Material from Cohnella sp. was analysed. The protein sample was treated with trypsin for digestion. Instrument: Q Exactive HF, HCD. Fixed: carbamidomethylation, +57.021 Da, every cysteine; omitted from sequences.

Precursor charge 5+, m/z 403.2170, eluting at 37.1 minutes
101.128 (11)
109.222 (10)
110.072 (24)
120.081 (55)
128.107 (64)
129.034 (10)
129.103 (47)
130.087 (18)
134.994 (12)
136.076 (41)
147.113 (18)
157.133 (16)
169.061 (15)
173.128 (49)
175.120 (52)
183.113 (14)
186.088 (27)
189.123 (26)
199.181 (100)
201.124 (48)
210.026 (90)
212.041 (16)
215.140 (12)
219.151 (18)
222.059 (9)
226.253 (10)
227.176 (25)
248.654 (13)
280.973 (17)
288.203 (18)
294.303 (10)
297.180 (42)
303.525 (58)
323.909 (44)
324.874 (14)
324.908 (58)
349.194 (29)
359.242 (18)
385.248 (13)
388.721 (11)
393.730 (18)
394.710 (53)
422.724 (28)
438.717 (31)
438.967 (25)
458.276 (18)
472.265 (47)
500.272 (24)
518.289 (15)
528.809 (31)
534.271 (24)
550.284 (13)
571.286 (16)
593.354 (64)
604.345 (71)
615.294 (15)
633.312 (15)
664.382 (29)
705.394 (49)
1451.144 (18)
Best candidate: LIGQSDM(ox)SHIHIAPHALR
P(correct): 90%
Other candidates: -
PTMs: oxidation on M7
Precursor error: +3.2 ppm
Matched intensity: 23%
Neutral mass: 2011.049 Da
Order not fixed by the main ion series: G3-Q4, S5-I12
Interpreted peaks: y1 175.120, y2 288.203, y3 359.242, y4^2+ 248.654, y5 593.354, y5^2+ 297.180, y6 664.382, y14^3+ 534.271, b2 227.176, a2 199.181, Imm-H 110.072